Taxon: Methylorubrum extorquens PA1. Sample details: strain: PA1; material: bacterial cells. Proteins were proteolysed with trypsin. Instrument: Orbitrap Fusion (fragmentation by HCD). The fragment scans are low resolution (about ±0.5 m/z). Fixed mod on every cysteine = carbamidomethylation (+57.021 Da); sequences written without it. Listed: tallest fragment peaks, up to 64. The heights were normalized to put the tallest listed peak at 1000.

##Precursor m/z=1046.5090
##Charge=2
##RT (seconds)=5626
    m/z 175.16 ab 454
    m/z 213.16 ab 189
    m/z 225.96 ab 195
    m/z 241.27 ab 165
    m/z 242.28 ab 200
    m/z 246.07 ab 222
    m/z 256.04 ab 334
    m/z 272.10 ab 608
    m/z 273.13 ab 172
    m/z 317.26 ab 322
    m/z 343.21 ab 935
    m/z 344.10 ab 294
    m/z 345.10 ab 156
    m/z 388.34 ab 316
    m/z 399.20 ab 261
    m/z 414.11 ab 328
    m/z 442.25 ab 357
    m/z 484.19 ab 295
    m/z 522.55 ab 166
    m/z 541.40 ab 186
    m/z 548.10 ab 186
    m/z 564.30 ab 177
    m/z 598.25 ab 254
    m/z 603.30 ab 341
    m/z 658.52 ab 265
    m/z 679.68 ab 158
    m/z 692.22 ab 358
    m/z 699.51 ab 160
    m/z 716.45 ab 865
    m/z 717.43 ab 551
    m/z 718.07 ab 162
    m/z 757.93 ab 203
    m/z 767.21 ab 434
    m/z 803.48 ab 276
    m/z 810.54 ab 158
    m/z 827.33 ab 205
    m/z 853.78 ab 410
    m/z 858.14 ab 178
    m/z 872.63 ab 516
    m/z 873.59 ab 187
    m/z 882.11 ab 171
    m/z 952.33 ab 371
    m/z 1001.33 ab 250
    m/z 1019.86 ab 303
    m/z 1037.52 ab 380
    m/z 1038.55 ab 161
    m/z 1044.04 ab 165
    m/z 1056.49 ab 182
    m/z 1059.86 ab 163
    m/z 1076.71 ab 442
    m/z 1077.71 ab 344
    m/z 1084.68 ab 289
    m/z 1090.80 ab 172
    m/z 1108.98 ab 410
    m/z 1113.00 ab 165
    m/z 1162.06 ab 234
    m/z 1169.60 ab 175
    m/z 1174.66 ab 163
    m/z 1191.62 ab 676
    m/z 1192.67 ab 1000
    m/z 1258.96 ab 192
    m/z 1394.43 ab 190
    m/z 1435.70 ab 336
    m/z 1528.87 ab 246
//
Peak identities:
m/z 175.16: y1
m/z 246.07: y2
m/z 272.10: b3
m/z 317.26: y3
m/z 343.21: b4
m/z 388.34: y4
m/z 442.25: b5
m/z 603.30: y6
m/z 658.52: b7
m/z 699.51: y7-NH3
m/z 716.45: y7
m/z 718.07: y14^2
m/z 872.63: y9
m/z 873.59: y9 13C
m/z 1037.52: precursor-H2O^2
m/z 1056.49: b11-NH3
m/z 1076.71: y11
m/z 1077.71: y11 13C
m/z 1174.66: y12-NH3
m/z 1191.62: y12
Rank 1: DVGAVTDGWN[Deamidated]GFGVLNTAAAR
Match confidence: 95%
Formula: C91H138N26O31 | Calculated monoisotopic mass: 2091.0021 Da | Precursor error: +0.6 ppm | Share of listed intensity explained: 41% | Observed mass: 2091.003 Da